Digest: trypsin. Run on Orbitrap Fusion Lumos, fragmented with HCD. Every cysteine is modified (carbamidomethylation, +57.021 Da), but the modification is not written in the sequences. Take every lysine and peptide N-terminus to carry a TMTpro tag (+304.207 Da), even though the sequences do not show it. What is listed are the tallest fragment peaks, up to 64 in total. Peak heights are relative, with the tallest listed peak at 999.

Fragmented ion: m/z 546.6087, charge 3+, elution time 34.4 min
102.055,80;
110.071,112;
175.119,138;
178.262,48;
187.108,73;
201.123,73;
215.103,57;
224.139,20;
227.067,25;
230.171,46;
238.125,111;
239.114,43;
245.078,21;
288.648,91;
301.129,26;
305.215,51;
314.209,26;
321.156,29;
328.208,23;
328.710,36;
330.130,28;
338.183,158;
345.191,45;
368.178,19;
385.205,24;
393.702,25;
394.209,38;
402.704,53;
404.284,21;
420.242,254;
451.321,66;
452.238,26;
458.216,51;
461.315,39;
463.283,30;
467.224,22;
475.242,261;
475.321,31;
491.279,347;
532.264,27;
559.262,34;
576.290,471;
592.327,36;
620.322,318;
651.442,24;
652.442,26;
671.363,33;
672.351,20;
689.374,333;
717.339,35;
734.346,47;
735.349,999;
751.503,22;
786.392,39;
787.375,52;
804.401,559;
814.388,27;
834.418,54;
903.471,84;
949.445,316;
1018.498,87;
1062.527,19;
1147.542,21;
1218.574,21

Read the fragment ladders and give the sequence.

The precursor appears at m/z 546.6087 with charge 3+; its neutral mass is 1636.804 Da.

y series, C-terminal end first, starting from the mass of water plus a proton (19.018):
y1 175.119: +156.101 = R
y2 338.183: +163.064 = Y
y3 475.242: +137.059 = H
y4 576.290: +101.048 = T
y5 689.374: +113.084 = L/I
y6 804.401: +115.027 = D
y7 903.471: +99.070 = V
y8 1018.498: +115.027 = D
y9 1147.542: +129.044 = E
y10 1218.574: +71.032 = A
Mass difference, last y ion to MH+: 419.24 = D with the terminal +304.21

Here is the b series, read from the N-terminus and starting from a proton (1.007):
b1 420.242: +419.235 = D with the terminal +304.21
b2 491.279: +71.037 = A
b3 620.322: +129.043 = E
b4 735.349: +115.027 = D
b5 834.418: +99.069 = V
b6 949.445: +115.027 = D
b7 1062.527: +113.082 = L/I

Spectrum assigned to DAEDVDLTHYR (calc. 1636.802 Da). These steps cannot tell L from I.

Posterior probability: 0.99
Peaks accounted for:
- 175.119: y1
- 338.183: y2
- 475.242: y3
- 238.125: y3^2+
- 576.290: y4
- 288.648: y4^2+
- 689.374: y5
- 345.191: y5^2+
- 804.401: y6
- 402.704: y6^2+
- 903.471: y7
- 452.238: y7^2+
- 1018.498: y8
- 1147.542: y9
- 1218.574: y10
- 420.242: b1
- 491.279: b2
- 620.322: b3
- 735.349: b4
- 834.418: b5
- 949.445: b6
- 1062.527: b7
- 321.156: y2-NH3
- 458.216: y3-NH3
- 559.262: y4-NH3
- 671.363: y5-H2O
- 672.351: y5-NH3
- 786.392: y6-H2O
- 787.375: y6-NH3
- 393.702: y6-H2O^2+
- 717.339: b4-H2O
- 463.283: a2
- 592.327: a3
- 187.108: internal DV-CO
- 215.103: internal DV
- 227.067: internal ED-H2O
- 239.114: internal TH
- 245.078: internal ED
- 301.129: internal HY
- 330.130: internal DVD
- 467.224: internal DLTH
- 102.055: E immonium
- 110.071: H immonium
- 305.215: whole tag